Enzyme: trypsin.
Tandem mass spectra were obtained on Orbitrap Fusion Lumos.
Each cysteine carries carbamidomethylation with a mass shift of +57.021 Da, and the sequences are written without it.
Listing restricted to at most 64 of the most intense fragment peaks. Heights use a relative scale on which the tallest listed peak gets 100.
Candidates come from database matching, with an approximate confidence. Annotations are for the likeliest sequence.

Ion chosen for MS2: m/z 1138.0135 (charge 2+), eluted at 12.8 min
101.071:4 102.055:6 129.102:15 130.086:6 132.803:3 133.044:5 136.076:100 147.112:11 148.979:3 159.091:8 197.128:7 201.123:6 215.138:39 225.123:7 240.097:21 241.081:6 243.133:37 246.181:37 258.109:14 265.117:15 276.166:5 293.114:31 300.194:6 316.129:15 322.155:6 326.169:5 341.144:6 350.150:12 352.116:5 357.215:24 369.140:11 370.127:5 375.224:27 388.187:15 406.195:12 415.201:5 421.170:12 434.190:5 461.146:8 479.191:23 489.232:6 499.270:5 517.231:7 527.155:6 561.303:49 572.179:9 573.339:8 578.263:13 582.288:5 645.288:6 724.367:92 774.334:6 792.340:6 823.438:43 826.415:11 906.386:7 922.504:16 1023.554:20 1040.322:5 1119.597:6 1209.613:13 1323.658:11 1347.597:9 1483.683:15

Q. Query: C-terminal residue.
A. Residue: lysine (K).

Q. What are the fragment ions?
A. Imm-Q = 101.071; a1 = 102.055; y1-H2O = 129.102; y1-NH3 = 130.086; Imm-C(cam) = 133.044; Imm-Y = 136.076; y1 = 147.112; Imm-W = 159.091; int. TV = 201.123; a2 = 215.138; b2-H2O = 225.123; int. EQ-H2O = 240.097; b2 = 243.133; y2 = 246.181; int. EQ = 258.109; int. YE-CO = 265.117; int. YE = 293.114; int. TVV = 300.194; int. WE = 316.129; int. YW-CO = 322.155; int. YW = 350.150; y3-H2O = 357.215; y3 = 375.224; b3-H2O = 388.187; b3 = 406.195; int. YEQ = 421.170; int. ECNG = 461.146; int. YWE = 479.191; b4-H2O = 517.231; y4 = 561.303; int. VYWE = 578.263; b5-H2O = 645.288; y5 = 724.367; b6-H2O = 774.334; b6 = 792.340; y6 = 823.438; y7 = 922.504; y8 = 1023.554; y10 = 1209.613; y11 = 1323.658; y12 = 1483.683

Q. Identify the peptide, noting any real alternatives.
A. ELYEQECNGETVVYWEVK, probability 99%

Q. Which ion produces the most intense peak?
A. The peak at m/z 136.076 is Imm-Y: the immonium ion of tyrosine.